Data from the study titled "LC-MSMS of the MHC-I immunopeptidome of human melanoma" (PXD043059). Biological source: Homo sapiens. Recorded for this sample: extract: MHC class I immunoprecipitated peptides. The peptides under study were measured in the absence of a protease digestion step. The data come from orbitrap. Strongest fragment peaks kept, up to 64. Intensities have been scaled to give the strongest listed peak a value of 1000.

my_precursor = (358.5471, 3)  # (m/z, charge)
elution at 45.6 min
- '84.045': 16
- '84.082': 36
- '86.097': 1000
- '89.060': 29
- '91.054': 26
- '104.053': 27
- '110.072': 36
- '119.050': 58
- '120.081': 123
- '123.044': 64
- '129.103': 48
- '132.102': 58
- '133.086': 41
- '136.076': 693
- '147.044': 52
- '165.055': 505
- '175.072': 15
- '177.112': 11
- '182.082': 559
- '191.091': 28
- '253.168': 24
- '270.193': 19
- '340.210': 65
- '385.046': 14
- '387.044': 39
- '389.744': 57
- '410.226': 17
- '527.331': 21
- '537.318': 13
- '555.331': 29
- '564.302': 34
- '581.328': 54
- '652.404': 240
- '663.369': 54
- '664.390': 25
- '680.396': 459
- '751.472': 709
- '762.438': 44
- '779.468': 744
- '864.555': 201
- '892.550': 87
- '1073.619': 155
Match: RRNPGVVIY
Confidence in the match: 0.99
Elemental formula: C48H80N16O12
Calculated mass: 1072.6142 Da
Error: +4.9 ppm
From protein: Large ribosomal subunit protein mL43 (MRPL43, Q8N983)
Position in protein: 56-64
Precursor neutral mass: 1072.619 Da
Peak labels: immonium L/I at 86.097; immonium Y at 136.076; y1 at 182.082; b3-NH3 at 410.226; precursor++ at 537.318; b5-NH3 at 564.302; b5 at 581.328; a6 at 652.404; b6-NH3 at 663.369; b6 at 680.396; a7 at 751.472; b7-NH3 at 762.438; b7 at 779.468; a8 at 864.555; b8 at 892.550; precursor at 1073.619